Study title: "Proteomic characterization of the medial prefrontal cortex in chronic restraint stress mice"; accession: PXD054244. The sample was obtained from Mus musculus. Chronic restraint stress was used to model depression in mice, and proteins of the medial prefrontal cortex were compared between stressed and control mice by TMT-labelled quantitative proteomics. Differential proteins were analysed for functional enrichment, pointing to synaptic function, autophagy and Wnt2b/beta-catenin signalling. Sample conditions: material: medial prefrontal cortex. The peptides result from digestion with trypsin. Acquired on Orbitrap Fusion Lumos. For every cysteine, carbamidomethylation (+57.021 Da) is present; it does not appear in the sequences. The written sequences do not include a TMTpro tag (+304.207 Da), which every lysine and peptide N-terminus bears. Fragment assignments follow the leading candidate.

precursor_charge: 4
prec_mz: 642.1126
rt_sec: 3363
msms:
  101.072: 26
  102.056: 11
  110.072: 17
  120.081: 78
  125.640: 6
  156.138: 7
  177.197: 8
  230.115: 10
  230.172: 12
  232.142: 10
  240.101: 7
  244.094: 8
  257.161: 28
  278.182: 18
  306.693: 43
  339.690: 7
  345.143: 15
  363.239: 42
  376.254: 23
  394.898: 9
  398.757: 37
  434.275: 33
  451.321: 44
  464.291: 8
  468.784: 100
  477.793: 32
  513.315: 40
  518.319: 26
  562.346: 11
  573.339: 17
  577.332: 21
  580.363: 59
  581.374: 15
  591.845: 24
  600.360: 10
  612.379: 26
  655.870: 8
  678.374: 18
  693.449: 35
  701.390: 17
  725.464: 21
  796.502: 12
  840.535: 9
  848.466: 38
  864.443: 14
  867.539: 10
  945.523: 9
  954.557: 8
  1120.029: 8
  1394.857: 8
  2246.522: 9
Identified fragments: 451.32 y1 +K; 580.36 y2 +E; 693.45 y3 +L; 376.25 b1 +A; 513.32 b2 +H; 257.16 b2++; 612.38 b3 +V; 306.69 b3++; 725.46 b4 +L; 363.24 b4++; 796.50 b5 +A; 398.76 b5++; 867.54 b6 +A; 434.28 b6++; 954.56 b7 +S; 477.79 b7++; 591.85 b9++ +VE; 655.87 b10++ +Q; 562.35 y2-H2O; 468.78 b7-H2O++; 518.32 b8-H2O++; 230.12 internal AAS; 244.09 internal EN; 345.14 internal TEN; 101.07 Q immonium; 102.06 E immonium; 110.07 H immonium; 120.08 F immonium
Best candidate: AHVLAASVEQATENFLEK (99%)
Modifications: only the fixed ones
Mass error: +4.6 ppm
Explained intensity: 74%
Backbone bonds with an ion: 12 of 17
Protein match: Catenin alpha-1 (Ctnna1, P26231)
Species: Mus musculus
Precursor neutral mass: 2564.421 Da
Stretches of unproven order: V8-E9, A11-F15
Probable co-eluting peptide: ASNTADTLFQEVLGR (3+, m/z 642.68): 232.14 y2; 573.34 y5; 678.37 b4; 848.47 y7; 864.44 b6